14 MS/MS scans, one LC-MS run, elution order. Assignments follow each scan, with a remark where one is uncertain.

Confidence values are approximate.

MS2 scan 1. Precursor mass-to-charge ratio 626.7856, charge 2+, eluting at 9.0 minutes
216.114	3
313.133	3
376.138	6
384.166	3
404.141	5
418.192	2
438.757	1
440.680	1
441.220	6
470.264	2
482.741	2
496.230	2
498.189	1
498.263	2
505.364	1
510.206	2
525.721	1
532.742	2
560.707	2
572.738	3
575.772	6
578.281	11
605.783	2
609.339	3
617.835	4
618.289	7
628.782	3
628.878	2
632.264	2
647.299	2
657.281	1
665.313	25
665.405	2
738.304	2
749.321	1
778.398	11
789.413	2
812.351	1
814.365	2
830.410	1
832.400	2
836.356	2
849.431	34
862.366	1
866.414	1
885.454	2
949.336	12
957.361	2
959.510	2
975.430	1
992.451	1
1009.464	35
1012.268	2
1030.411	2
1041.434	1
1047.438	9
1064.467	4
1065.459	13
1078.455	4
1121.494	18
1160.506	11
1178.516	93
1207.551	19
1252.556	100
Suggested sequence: [+57.0215]-WC[+57.0215]ALSHHER
How sure: 0.85
Modifications: carbamidomethylation on the N-terminus and carbamidomethylation on C2; Elemental formula: C53H77N19O15S; Intensity explained: 27%; Backbone bonds with an ion: 7 of 8; Protein's organism: Homo sapiens; Measured neutral mass: 1251.557 Da; Stretches of unproven order: H7-E8
Matched peaks:
y3	441.220
y4	578.281
y5	665.313
y6	778.398
y7	849.431
y8	1009.464
b2	404.141
b6	812.351
b8	1078.455
y5-H2O	647.299
y7-NH3	832.400
y8-H2O++	496.230
b5-H2O	657.281
a1	216.114

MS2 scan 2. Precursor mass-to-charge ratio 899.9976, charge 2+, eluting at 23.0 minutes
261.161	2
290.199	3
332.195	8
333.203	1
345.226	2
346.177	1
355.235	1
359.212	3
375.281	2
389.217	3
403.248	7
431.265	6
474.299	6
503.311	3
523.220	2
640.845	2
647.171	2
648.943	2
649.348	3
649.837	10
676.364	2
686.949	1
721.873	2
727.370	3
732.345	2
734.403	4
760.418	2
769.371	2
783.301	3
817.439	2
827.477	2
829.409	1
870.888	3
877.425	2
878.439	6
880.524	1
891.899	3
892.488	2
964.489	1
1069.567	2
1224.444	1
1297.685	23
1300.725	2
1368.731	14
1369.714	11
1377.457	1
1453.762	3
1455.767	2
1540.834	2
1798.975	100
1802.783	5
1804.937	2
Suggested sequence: LFAVAPN[+0.9840]QNLKEQGLR
How sure: 0.15
Runners-up: LFAVAPNQN[+0.9840]LKEQGLR (prob. 0.10); LFAVAPNQ[+0.9840]NLKEQGLR (prob. 0.05); LFAVAPNQNLKEQ[+0.9840]GLR (prob. 0.05)
The doubt is over which residue is modified.
Measured neutral mass: 1797.981 Da
Matched peaks for the leading candidate:
y3	345.226
y11	1297.685
y11++	649.348
y12	1368.731
y13++	734.403
b2	261.161
b3	332.195
b4	431.265
b10	1069.567
y11-NH3++	640.845
y12-NH3++	676.364
prec	1798.975
internal-FAVA	389.217

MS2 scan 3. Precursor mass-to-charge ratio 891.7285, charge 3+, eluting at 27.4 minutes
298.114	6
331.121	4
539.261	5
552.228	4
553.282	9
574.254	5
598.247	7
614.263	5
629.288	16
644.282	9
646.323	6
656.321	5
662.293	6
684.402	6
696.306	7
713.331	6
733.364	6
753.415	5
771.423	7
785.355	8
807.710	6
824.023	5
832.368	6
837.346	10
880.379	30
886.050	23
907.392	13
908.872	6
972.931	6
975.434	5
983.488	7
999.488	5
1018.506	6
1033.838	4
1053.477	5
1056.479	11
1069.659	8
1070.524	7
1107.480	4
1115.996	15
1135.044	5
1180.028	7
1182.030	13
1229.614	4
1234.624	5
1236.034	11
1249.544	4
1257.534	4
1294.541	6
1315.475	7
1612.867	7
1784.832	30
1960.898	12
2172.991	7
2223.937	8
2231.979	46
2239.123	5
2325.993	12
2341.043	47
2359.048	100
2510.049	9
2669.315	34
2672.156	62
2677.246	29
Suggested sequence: WQQGNVFSC[+57.0215]SVMHEALHNHYTQ
How sure: 0.90
Modifications: carbamidomethylation on C9; Elemental formula: C116H165N35O35S2; Intensity explained: 35%; Backbone bonds with an ion: 8 of 21; Measured neutral mass: 2672.164 Da; Stretches of unproven order: W1-Q2, G4-N5, S8-C9, S10-E14, A15-H17, N18-Q22
Matched peaks:
y5	662.293
y8	983.488
y15++	907.392
y19++	1115.996
y20	2359.048
y20++	1180.028
b5	614.263
b6	713.331
b9	1107.480
y5-H2O	644.282
y20-H2O	2341.043
b2-NH3	298.114
b6-NH3	696.306
b14-NH3++	837.346
b21-NH3	2510.049
prec-NH3+++	886.050

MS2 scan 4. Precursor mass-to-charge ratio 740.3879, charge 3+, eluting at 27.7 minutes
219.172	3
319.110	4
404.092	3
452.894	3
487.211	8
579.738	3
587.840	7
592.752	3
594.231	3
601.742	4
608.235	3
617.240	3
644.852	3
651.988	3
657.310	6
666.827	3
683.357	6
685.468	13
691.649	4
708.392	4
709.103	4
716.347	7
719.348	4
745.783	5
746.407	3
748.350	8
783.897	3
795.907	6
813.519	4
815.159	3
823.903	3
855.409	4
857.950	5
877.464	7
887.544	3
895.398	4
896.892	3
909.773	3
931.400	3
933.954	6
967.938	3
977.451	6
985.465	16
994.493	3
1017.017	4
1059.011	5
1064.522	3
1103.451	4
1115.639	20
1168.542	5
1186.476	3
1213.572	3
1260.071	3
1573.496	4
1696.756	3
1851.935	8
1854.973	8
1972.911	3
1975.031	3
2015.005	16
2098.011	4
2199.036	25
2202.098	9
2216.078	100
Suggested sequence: [+57.0215]-VFSNGADLSGVTEEAPLKLSK
How sure: 0.30
Measured neutral mass: 2218.142 Da
Matched peaks:
y6	685.468
y10	1115.639
y17++	857.950
b9-NH3	931.400

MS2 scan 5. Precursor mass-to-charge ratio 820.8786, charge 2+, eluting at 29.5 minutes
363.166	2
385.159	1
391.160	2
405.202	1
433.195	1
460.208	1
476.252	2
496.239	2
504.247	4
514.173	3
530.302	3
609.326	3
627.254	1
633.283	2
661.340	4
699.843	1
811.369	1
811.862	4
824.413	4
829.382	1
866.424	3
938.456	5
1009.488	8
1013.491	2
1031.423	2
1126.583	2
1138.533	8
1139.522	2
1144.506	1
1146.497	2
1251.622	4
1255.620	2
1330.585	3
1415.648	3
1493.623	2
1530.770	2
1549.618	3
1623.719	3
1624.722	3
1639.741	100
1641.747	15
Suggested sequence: no confident match
Measured neutral mass: 1639.743 Da

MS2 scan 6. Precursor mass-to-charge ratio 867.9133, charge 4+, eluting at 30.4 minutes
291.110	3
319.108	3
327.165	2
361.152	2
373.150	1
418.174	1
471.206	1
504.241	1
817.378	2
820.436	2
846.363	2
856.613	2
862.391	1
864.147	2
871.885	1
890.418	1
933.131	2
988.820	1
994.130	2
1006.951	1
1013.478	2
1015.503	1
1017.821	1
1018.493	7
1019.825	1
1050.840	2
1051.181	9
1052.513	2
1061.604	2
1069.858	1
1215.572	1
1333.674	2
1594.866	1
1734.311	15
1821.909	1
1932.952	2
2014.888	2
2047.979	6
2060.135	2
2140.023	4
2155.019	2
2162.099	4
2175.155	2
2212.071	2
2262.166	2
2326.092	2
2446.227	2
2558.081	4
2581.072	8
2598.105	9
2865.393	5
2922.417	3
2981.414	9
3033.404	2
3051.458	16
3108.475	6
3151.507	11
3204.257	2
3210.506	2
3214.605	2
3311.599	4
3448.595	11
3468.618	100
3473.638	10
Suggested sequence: unknown
Measured neutral mass: 3467.624 Da

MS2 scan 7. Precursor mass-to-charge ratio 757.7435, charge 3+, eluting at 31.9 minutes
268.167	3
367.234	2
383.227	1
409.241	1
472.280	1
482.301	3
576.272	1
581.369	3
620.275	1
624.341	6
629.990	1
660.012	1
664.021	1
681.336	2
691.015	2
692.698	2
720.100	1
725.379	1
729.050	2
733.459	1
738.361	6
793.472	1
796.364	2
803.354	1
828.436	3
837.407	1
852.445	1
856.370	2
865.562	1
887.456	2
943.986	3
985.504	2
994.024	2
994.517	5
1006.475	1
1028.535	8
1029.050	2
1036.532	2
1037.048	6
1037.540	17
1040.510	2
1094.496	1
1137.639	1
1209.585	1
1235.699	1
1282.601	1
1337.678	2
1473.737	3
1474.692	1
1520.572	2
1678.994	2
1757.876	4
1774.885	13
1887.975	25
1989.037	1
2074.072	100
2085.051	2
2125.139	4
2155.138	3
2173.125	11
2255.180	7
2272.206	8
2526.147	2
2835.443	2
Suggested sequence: VVSVLTVVHQD[+57.0215]WLNGKEYK
How sure: 0.35
Runners-up: VVSVLTVVH[+57.0215]QDWLNGKEYK (prob. 0.05)
The doubt is over which residue is modified.
Measured neutral mass: 2270.209 Da
Matched peaks for the leading candidate:
y5	624.341
y8	1037.540
y9	1209.585
y11	1474.692
y14++	887.456
y15++	943.986
y17++	1037.048
b18	2125.139
y17-NH3++	1028.535
y18-NH3	2155.138
b3-H2O	268.167
b4-H2O	367.234
b6-H2O	581.369

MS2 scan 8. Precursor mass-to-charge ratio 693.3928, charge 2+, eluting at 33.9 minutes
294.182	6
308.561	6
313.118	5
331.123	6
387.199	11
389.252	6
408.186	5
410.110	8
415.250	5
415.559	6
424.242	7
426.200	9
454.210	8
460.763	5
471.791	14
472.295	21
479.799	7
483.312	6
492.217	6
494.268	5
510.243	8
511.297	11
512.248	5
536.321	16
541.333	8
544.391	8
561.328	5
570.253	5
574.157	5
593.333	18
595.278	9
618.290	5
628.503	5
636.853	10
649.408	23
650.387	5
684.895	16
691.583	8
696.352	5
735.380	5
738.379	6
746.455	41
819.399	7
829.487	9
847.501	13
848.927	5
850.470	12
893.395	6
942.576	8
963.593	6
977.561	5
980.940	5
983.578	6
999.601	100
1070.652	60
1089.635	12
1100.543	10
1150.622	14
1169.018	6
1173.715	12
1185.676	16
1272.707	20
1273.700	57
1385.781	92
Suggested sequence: LSDAGIT[-18.0106]PLFLTR
How sure: 0.70
Measured neutral mass: 1384.771 Da
Matched peaks:
y3	389.252
y4	536.321
y5	649.408
y6	746.455
y7	829.487
y7++	415.250
y8	942.576
y8++	471.791
y9	999.601
y10	1070.652
y11	1185.676
y11++	593.333
y12	1272.707
y12++	636.853
b9	850.470
b5-H2O	426.200
prec	1385.781
internal-IT[-18.0106]P	294.182
internal-SDAG	331.123

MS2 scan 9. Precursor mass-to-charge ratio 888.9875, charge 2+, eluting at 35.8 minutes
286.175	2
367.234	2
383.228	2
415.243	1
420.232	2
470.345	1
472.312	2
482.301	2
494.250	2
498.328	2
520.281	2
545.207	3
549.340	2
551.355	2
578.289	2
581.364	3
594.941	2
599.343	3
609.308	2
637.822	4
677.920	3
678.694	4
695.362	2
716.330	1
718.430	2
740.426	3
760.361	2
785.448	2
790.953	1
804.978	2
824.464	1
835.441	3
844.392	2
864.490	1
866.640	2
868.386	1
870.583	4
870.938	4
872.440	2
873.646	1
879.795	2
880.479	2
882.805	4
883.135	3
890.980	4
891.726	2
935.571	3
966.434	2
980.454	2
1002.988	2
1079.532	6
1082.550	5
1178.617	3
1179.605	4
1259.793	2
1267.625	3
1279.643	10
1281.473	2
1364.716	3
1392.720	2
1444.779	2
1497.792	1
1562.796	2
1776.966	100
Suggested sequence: no confident match
Measured neutral mass: 1775.960 Da

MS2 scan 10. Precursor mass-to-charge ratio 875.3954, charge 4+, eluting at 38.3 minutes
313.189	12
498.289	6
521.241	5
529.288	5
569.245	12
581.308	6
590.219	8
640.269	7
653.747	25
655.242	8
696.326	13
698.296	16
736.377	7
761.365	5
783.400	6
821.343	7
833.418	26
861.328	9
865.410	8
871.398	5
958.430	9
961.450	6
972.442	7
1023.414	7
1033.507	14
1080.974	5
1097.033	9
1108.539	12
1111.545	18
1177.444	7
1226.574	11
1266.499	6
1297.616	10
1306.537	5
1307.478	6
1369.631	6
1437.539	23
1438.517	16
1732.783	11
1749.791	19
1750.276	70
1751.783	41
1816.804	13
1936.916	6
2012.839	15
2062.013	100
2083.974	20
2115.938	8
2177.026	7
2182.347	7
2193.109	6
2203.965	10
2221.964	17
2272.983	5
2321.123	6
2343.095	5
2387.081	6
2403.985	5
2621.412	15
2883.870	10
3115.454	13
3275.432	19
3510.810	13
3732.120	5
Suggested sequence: SHC[+57.0215]IAEVENDEMPADLPSLAADFVESKDVC[+57.0215]K, carrying a sodium ion in place of a proton (+21.982 Da) at an undetermined site
How sure: 0.40
Measured neutral mass: 3497.552 Da
Matched peaks:
y4	521.241
y6	736.377
y7	865.410
y9	1111.545
y10	1226.574
y11	1297.616
y15++	833.418
y19	2062.013
y20++	1097.033
b5	569.245
b6	698.296
b10	1177.444
b11++	653.747
b12	1437.539
b21	2272.983

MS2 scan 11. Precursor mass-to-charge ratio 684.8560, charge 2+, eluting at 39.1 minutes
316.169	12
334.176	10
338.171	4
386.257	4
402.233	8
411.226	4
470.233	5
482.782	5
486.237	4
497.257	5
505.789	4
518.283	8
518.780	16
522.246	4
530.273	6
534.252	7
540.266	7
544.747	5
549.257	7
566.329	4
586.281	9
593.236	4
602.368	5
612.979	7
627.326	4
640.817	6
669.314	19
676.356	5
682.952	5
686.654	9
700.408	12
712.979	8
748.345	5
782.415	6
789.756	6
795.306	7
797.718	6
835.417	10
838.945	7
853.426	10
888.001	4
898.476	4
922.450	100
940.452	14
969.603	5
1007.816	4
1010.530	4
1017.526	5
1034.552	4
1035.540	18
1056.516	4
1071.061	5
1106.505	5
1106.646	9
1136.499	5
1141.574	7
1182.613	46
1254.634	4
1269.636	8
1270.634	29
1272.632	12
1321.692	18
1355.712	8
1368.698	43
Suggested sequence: none found
Measured neutral mass: 1367.697 Da

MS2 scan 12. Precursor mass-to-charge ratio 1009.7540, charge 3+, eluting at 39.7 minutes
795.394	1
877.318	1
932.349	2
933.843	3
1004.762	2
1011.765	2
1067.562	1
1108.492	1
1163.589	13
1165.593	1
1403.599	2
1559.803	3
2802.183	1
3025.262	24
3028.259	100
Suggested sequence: SHC[+57.0215]IAEVENDEMPADLPSLAADFVESK + an iron(III) ion in place of three protons (+52.911 Da) (site open)
How sure: 0.40
Measured neutral mass: 3026.240 Da
Matched peaks:
y7	795.394
y11	1163.589
y15	1559.803

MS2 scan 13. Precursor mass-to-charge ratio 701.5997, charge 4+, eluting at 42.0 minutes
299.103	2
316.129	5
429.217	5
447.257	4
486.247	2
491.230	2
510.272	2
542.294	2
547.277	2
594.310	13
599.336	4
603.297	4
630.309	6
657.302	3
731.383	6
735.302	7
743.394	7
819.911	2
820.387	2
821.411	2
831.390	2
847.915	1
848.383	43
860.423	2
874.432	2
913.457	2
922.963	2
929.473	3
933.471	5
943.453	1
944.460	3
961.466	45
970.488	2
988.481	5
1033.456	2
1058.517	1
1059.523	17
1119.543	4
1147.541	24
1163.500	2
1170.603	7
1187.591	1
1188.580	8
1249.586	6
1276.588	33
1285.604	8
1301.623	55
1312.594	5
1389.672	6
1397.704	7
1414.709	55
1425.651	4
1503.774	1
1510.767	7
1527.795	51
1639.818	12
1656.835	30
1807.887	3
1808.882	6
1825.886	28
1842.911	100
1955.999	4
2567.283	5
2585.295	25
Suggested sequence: SM[+15.9949]GGK[+14.0157]EDLIWELLNQAQEHFGKDK
How sure: 0.60
Runners-up: SM[+15.9949]GGKED[+14.0157]LIWELLNQAQEHFGKDK (prob. 0.15); SM[+15.9949]GGKE[+14.0157]DLIWELLNQAQEHFGKDK (prob. 0.10)
The doubt is over which residue is modified.
Protein's organism: Homo sapiens; Measured neutral mass: 2802.370 Da
Matched peaks for the leading candidate:
y4	447.257
y6	731.383
y7	860.423
y8	988.481
y9	1059.523
y10	1187.591
y11	1301.623
y12	1414.709
y13	1527.795
y14	1656.835
y15	1842.911
y16	1955.999
b5	491.230
b7	735.302
b8	848.383
b9	961.466
b10	1147.541
b11	1276.588
b12	1389.672
y13-NH3	1510.767
y14-NH3	1639.818
y14-H2O++	819.911
y15-NH3	1825.886
b9-H2O	943.453
a8	820.387
a9	933.471
internal-WE	316.129
internal-IWE	429.217
internal-LIWE	542.294

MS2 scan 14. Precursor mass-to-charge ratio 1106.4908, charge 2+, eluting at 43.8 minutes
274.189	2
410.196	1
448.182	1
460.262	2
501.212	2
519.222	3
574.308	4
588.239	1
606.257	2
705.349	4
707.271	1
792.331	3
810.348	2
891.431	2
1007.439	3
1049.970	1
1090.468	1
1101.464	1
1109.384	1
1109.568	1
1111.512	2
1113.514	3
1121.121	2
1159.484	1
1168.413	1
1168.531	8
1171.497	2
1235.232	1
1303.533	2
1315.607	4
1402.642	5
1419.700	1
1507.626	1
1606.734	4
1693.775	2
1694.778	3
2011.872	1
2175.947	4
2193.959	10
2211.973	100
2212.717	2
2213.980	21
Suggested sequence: LSC[+57.0215]SASGFTFSSYAM[+15.9949]HWVR selected as M+2
How sure: 0.80
Runners-up: LSC[+57.0215]SASGFTFSSYAMH[+15.9949]WVR selected as M+2 (prob. 0.05)
The doubt is over which residue is modified.
Protein's organism: Homo sapiens; Measured neutral mass: 2210.967 Da (M+2 peak)
Matched peaks for the leading candidate:
y2	274.189
y3	460.262
b4	448.182
b5	519.222
b6	606.257
b8	810.348
b5-H2O	501.212
b6-H2O	588.239
b8-H2O	792.331

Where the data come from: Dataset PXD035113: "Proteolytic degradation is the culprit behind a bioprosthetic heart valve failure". The sample was taken from Homo sapiens. Cleavage enzyme: trypsin. The spectra were recorded on maXis.